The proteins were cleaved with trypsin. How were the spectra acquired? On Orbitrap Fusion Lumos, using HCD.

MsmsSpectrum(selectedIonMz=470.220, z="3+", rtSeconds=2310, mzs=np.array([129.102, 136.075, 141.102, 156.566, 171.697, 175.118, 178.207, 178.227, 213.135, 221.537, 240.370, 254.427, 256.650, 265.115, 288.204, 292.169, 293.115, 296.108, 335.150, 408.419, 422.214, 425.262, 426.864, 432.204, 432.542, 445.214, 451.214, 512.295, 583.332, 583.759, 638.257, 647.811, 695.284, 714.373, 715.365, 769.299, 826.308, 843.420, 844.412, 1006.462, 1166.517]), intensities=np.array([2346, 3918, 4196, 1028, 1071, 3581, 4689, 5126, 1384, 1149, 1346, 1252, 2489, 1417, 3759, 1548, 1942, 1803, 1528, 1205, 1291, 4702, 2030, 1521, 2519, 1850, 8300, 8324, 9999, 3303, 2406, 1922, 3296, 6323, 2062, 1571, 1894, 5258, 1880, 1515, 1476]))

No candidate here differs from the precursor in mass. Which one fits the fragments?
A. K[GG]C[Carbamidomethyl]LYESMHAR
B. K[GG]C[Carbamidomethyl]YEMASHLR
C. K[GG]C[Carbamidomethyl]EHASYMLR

B, namely K[GG]C[Carbamidomethyl]YEMASHLR.

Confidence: 99%
Ion assignments: y1+ at 175.118, y2+ at 288.204, y3+ at 425.262, y3++ at 213.135, y4+ at 512.295, y4++ at 256.650, y5+ at 583.332, y5++ at 292.169, y6+ at 714.373, y7+ at 843.420, y7++ at 422.214, y9+ at 1166.517, y9++ at 583.759, b4+ at 695.284, int(YE) at 293.115, Imm-Y at 136.075